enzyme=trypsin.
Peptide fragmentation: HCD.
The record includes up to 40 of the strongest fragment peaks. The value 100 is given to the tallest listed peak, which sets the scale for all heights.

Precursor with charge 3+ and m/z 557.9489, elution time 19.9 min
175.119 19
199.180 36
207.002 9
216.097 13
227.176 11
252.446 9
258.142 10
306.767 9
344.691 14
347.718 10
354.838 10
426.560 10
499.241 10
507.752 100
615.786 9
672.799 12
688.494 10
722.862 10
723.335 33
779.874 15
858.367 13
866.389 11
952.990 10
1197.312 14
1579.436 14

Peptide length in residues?
Its length is 14 residues.

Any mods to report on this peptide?
No modifications to list.

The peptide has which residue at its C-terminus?
Arginine (R)

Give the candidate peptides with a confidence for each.
ILTNTDPNDEVERR (99%)

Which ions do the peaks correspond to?
175.119 = y1, 344.691 = y5^2+, 507.752 = y8^2+, 615.786 = y10^2+, 672.799 = y11^2+, 723.335 = y12^2+, 779.874 = y13^2+, 227.176 = b2, 499.241 = y8-NH3^2+, 199.180 = a2, 216.097 = int TN

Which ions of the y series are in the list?
y1, y5, y8, y10, y11, y12 and y13.

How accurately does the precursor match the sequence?
The deviation from the calculated m/z of 557.9481 is +1.5 ppm.

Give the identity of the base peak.
The ion y8^2+ gives the peak at m/z 507.752; it corresponds to the last 8 residues (PNDEVERR), charge 2+.